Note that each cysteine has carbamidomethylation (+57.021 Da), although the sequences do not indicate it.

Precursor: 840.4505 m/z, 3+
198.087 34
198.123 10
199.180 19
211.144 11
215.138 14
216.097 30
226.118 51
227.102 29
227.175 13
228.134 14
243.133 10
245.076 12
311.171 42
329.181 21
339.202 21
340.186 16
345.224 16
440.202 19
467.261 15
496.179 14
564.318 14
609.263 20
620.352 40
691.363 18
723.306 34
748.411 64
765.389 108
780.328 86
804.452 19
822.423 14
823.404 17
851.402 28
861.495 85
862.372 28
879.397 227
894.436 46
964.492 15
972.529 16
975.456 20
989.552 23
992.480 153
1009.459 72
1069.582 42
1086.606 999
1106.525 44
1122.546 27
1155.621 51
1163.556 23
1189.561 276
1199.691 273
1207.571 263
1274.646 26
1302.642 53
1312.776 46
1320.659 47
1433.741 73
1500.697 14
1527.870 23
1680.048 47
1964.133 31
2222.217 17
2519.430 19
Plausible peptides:
#1 HDNELNGVINTILPQIQFQGIR: almost certain
PTMs: none; Monoisotopic mass: 2518.3292 Da; Bonds covered: 15 of 21; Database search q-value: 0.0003; Organism: Saccharomyces cerevisiae
Interpreted peaks: {"345.224": "y3+", "620.352": "y5+", "748.411": "y6+", "861.495": "y7+", "989.552": "y8+", "1086.606": "y9+", "1199.691": "y10+", "1312.776": "y11+", "1527.870": "y13+", "496.179": "b4+", "609.263": "b5+", "723.306": "b6+", "780.328": "b7+", "879.397": "b8+", "440.202": "b8++", "992.480": "b9+", "1106.525": "b10+", "1207.571": "b11+", "1320.659": "b12+", "1433.741": "b13+", "972.529": "y8-NH3+", "1069.582": "y9-NH3+", "862.372": "b8-NH3+", "975.456": "b9-NH3+", "1189.561": "b11-H2O+", "1302.642": "b12-H2O+", "851.402": "a8+", "964.492": "a9+", "198.087": "int. NT-H2O", "198.123": "int. PQ-CO", "199.180": "int. IL-CO", "211.144": "int. LP", "215.138": "int. TI", "216.097": "int. NT", "226.118": "int. PQ", "227.175": "int. IL", "228.134": "int. LN", "243.133": "int. EL", "311.171": "int. INT-H2O", "329.181": "int. INT", "339.202": "int. LPQ", "467.261": "int. PQIQ"}

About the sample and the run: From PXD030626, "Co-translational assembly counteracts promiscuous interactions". Derived from Saccharomyces cerevisiae. Experimental condition: material: affinity pull-down eluate. The enzyme used for digestion was trypsin. Recorded on Orbitrap Fusion Lumos. Where isotope peaks gave a fragment's charge, it was converted to its singly charged m/z.